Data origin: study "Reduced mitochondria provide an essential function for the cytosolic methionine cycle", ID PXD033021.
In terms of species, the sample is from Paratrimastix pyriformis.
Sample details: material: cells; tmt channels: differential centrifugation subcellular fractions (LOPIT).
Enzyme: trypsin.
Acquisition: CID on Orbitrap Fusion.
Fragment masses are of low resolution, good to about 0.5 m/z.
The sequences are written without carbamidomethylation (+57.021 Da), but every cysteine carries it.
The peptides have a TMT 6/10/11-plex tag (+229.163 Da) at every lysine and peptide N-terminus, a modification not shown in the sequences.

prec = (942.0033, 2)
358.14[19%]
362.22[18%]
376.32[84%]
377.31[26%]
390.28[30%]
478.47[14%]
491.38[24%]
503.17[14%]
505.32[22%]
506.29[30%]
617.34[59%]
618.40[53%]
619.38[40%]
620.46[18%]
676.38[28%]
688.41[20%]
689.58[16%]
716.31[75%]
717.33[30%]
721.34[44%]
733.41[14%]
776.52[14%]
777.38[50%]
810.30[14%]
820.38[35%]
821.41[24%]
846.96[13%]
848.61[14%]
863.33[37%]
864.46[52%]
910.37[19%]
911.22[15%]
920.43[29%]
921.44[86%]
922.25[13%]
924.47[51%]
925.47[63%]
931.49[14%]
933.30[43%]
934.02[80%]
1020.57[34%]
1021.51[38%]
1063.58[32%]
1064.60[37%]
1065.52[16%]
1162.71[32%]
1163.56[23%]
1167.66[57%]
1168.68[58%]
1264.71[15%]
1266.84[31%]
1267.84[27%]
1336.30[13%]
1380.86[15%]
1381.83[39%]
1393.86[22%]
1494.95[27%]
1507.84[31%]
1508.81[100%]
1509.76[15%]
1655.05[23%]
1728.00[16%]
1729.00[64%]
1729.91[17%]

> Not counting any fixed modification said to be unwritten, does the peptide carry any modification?
No, none.

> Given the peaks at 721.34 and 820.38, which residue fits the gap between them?
Difference 99.04, in line with valine (V) (residue mass 99.07).

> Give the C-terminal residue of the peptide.
Lysine, symbol K.

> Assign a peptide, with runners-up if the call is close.
CLNVFAEVTEDK
Est. probability: 0.99

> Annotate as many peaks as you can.
- 358.14: y(1)-H2O+
- 362.22: a(1)+
- 376.32: y(1)+
- 377.31: y(1)+ M+1
- 390.28: b(1)+
- 491.38: y(2)+
- 503.17: b(2)+
- 617.34: b(3)+
- 688.41: a(4)+
- 716.31: b(4)+
- 717.33: b(4)+ M+1
- 721.34: y(4)+
- 820.38: y(5)+
- 821.41: y(5)+ M+1
- 863.33: b(5)+
- 931.49: y(6)-H2O+
- 933.30: prec-H2O++
- 1020.57: y(7)+
- 1063.58: b(7)+
- 1162.71: b(8)+
- 1163.56: b(8)+ M+1
- 1167.66: y(8)+
- 1266.84: y(9)+
- 1267.84: y(9)+ M+1
- 1380.86: y(10)+
- 1507.84: b(11)+

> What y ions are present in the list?
y1, y2, y4, y5, y7, y8, y9 and y10.

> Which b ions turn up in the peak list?
b1, b2, b3, b4, b5, b7, b8 and b11.